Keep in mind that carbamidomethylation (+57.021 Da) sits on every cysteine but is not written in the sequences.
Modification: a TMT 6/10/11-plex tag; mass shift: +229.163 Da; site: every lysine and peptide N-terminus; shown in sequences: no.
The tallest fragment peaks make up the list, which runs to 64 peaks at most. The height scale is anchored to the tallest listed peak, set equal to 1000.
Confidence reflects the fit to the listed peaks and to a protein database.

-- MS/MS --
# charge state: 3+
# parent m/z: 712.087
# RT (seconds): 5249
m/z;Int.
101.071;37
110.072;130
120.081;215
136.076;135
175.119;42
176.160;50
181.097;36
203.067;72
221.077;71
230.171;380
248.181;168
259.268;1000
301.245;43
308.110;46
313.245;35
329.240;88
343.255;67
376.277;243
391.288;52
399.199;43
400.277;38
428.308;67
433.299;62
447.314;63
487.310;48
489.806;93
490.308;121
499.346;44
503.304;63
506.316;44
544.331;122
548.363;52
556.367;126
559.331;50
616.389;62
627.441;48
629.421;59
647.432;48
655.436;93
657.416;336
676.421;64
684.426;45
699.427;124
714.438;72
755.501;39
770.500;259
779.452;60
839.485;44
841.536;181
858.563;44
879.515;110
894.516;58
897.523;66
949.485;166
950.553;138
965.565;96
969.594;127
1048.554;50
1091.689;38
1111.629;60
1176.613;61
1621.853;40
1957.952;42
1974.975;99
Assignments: 230.171 whole tag, 376.277 y1+, 120.081 imm. F, 949.485 b7+, 329.240 b1+, 447.314 y2+, 1176.613 b9+, 629.421 y4-H2O+, 894.516 y15-H2O++, 548.363 y3+, 1048.554 b8+, 647.432 y4+, 301.245 a1+, 101.071 imm. Q
Ranked matches: {"VGFETGEVQVVLVTAK": 0.99}
Elemental formula: C92[13C]8H166N20[15N]2O28
Calculated monoisotopic mass: 2133.2451 Da
Share of listed intensity explained: 23%
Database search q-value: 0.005

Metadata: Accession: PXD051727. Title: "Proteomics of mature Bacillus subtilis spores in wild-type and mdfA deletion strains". In terms of species, the sample is from Bacillus subtilis PY79. Recorded for this sample: strain: PY79; material: mature spores; extract: high pH reversed-phase peptide fraction; fraction: 5. Digestion: trypsin. Tandem mass spectra were obtained on Orbitrap Fusion.